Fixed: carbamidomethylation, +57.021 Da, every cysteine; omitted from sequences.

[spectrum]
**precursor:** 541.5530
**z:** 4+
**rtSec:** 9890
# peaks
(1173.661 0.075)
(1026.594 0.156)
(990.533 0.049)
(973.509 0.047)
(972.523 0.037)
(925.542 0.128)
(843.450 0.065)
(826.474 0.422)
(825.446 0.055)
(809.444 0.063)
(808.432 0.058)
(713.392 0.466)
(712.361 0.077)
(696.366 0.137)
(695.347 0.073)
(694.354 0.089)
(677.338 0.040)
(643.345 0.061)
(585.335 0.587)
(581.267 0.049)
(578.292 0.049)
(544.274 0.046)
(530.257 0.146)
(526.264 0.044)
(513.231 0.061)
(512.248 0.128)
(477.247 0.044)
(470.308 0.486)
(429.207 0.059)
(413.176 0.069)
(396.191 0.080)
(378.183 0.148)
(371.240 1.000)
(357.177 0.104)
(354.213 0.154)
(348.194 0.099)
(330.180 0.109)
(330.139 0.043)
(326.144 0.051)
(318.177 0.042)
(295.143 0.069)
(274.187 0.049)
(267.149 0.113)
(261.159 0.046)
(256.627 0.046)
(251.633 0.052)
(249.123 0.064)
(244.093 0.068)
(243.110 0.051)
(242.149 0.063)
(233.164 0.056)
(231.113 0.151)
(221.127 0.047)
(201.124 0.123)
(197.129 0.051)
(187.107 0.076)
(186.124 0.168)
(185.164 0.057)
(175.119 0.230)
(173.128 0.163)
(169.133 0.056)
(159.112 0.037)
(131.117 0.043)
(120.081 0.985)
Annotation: 175.119 = y1 +R; 274.187 = y2 +V; 371.240 = y3 +P; 186.124 = y3(2+); 470.308 = y4 +V; 585.335 = y5 +D; 713.392 = y6 +Q; 826.474 = y7 +L; 925.542 = y8 +V; 1026.594 = y9 +T; 1173.661 = y10 +F; 187.107 = b2 +VS; 429.207 = b4 +NQ; 530.257 = b5 +T; 643.345 = b6 +L; 843.450 = b8 +SL; 990.533 = b9 +F; 354.213 = y3-NH3; 696.366 = y6-NH3; 348.194 = y6-H2O(2+); 809.444 = y7-NH3; 512.248 = b5-H2O; 513.231 = b5-NH3; 712.361 = b7-H2O; 825.446 = b8-H2O; 159.112 = a2; 169.133 = int VP-CO; 173.128 = int LS-CO; 197.129 = int VP; 201.124 = int LS; 221.127 = int FT-CO; 231.113 = int FT-H2O; 233.164 = int LF-CO; 242.149 = int LQ; 243.110 = int NQ; 244.093 = int QD; 249.123 = int FT; 261.159 = int LF; 267.149 = int FF-CO; 295.143 = int FF; 330.139 = int SNQ; 357.177 = int LQD; 378.183 = int FFT-H2O; 396.191 = int FFT; 120.081 = Imm-F
Plausible peptides: {"VSNQTLSLFFTVLQDVPVR": 0.99}
Formula: C99H159N25O29; Calculated monoisotopic mass: 2162.1736 Da; Mass error: +4.3 ppm; Source protein: Alpha-2-macroglobulin (A2M, P01023); Residues: 1422-1440; Precursor neutral mass: 2162.183 Da; Stretches of unproven order: V1-S2, N3-Q4, S7-L8

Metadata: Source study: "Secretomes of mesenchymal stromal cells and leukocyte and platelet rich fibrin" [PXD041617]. Source species: Homo sapiens. Recorded for this sample: material: L-PRF conditioned medium; extract: conditioned medium, 3 kDa ultrafiltration. Protease: trypsin. Fragmentation: HCD; instrument: LTQ Orbitrap Elite.